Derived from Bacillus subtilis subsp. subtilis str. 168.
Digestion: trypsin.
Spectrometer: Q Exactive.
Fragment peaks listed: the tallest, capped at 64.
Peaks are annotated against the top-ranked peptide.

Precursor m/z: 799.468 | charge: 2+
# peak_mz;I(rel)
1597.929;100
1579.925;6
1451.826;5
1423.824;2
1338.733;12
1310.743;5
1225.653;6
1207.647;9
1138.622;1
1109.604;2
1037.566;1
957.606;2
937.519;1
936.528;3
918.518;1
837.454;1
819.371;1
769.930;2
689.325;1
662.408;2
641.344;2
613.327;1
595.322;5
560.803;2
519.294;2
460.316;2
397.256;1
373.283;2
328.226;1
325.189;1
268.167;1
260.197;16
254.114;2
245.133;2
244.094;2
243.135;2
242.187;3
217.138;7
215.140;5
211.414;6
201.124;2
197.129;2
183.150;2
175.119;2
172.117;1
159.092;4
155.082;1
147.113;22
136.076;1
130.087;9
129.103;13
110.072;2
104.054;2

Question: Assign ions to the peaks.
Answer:
- 147.113: y1 +K
- 260.197: y2 +L
- 373.283: y3 +L
- 460.316: y4 +S
- 662.408: y6 +TT
- 957.606: y9 +PVV
- 243.135: b2 +EL
- 641.344: b6
- 837.454: b8 +PV
- 936.528: b9 +V
- 1037.566: b10 +T
- 519.294: b10(2+)
- 1138.622: b11 +T
- 1225.653: b12 +S
- 613.327: b12(2+)
- 1338.733: b13 +L
- 1451.826: b14 +L
- 129.103: y1-18
- 130.087: y1-17
- 242.187: y2-18
- 918.518: b9-18
- 560.803: b11-18(2+)
- 1207.647: b12-18
- 215.140: a2
- 1310.743: a13
- 1423.824: a14
- 1597.929: precursor

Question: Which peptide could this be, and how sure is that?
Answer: ELANGRPVVTTSLLK (confidence 99%)

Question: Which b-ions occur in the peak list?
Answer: b2, b6, b8, b9, b10, b11, b12, b13 and b14.

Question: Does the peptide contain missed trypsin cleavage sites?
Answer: Missed sites: 0.